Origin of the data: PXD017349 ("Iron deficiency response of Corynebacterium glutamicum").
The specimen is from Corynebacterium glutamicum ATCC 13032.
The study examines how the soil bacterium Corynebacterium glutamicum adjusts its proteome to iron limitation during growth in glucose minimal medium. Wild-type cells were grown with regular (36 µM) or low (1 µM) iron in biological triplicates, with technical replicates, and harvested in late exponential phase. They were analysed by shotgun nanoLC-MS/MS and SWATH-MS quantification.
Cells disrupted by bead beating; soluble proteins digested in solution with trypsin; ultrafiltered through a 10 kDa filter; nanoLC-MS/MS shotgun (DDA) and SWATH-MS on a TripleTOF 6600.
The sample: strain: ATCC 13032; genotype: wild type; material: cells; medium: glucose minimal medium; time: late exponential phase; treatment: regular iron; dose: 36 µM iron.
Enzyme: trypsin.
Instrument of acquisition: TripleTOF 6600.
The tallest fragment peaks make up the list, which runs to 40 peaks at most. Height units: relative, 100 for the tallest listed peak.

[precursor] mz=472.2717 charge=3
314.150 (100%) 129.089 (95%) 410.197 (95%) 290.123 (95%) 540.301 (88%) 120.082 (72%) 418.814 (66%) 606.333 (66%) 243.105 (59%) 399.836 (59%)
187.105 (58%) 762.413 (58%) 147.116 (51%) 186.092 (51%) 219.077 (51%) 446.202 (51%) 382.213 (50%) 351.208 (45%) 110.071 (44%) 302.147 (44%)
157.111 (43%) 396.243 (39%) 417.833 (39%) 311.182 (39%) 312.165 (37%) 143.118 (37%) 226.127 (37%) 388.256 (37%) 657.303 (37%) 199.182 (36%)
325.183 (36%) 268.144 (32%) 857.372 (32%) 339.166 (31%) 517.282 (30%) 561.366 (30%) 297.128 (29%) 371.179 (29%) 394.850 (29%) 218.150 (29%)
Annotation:
410.197: b5-NH3
606.333: y6
762.413: y8
147.116: y1
143.118: a2
388.256: y4
339.166: b4-NH3
218.150: y2
Possible sequences: {"LGANAILGVSMAVAK": "very likely, 90%"}
Mods: none; Molecular formula: C62H111N17O18S; Precursor error: -5.7 ppm; Intensity explained: 20%; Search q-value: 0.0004; Source protein: Enolase (eno, Q8NRS1); Location: 105-119; Protein's organism: Corynebacterium glutamicum; Neutral mass: 1413.793 Da; Order not shown by the fragments: L1-L7, G8-V9, S10-M11, A12-V13